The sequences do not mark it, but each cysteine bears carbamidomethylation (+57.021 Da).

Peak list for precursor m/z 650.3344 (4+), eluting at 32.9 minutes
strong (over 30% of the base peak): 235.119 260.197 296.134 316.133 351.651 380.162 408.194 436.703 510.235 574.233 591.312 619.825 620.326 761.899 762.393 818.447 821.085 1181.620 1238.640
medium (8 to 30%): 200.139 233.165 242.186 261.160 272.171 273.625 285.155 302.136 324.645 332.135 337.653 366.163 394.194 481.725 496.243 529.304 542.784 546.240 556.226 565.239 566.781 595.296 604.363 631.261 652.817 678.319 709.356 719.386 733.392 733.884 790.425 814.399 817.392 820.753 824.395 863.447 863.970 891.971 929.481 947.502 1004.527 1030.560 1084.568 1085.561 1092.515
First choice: no confident match
Neutral mass: 2597.308 Da

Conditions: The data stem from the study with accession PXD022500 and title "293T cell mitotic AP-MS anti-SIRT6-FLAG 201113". Taxonomy: Homo sapiens. Recorded for this sample: strain: HEK293T; material: cells; treatment: paclitaxel (mitotic arrest); time: mitosis; medium: DMEM with 10% fetal bovine serum; extract: anti-FLAG immunoprecipitation, in-gel digest. Proteins were digested with trypsin. Mass spectrometer Q Exactive HF, fragmentation HCD.